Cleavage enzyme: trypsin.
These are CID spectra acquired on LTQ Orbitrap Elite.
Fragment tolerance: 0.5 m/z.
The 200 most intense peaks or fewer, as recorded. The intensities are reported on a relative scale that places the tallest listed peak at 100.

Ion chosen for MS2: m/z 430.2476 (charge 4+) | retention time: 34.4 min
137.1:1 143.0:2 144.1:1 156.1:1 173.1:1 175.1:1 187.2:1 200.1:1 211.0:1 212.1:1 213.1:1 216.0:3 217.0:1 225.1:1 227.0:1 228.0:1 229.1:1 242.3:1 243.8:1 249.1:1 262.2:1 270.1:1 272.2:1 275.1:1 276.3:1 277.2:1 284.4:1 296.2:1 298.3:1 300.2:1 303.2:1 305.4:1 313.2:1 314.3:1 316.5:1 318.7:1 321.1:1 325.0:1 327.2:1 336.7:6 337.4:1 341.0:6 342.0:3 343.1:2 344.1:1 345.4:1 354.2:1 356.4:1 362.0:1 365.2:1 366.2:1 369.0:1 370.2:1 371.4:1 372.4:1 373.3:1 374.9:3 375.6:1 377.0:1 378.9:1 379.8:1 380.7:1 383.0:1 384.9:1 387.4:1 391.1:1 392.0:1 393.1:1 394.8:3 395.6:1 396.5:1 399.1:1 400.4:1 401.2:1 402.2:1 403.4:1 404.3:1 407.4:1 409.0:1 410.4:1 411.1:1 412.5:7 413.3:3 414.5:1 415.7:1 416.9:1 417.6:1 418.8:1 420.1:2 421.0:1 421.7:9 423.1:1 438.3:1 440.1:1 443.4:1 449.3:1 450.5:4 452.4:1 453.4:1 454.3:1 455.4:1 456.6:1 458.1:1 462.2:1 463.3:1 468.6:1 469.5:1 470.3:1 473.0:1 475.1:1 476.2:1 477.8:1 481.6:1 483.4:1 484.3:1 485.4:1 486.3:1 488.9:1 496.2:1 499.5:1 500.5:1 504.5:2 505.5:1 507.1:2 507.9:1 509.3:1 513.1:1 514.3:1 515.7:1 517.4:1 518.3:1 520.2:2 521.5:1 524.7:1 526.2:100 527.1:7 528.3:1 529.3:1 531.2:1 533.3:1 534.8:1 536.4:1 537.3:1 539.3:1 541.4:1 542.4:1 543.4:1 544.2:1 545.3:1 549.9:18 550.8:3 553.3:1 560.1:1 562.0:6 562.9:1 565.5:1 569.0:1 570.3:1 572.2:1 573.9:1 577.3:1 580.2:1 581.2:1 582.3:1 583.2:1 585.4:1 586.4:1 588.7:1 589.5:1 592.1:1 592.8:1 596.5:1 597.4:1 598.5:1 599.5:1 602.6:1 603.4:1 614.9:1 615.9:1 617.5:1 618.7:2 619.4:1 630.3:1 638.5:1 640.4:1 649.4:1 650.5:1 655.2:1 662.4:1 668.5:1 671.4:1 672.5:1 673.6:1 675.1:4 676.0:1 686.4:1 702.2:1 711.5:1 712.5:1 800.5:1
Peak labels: 143.0 [b2], 450.5 [y12^3], 504.5 [y9^2], 507.1 [y13^3], 526.2 [y14^3], 549.9 [y15^3], 562.0 [y10^2], 675.1 [y12^2]
Best match: AAGK(+42.01)LLDAHKGQLPTR
Confidence in the match: strong
Runners-up: (+42.01)-AAGKLLDAHKGQLPTR (very weak)
The peaks do not settle the modification site.
Chemical formula: C75H128N24O22; Intensity explained: 51%; Bond coverage: 6 of 15; Order not fixed by the main ion series: A8-R16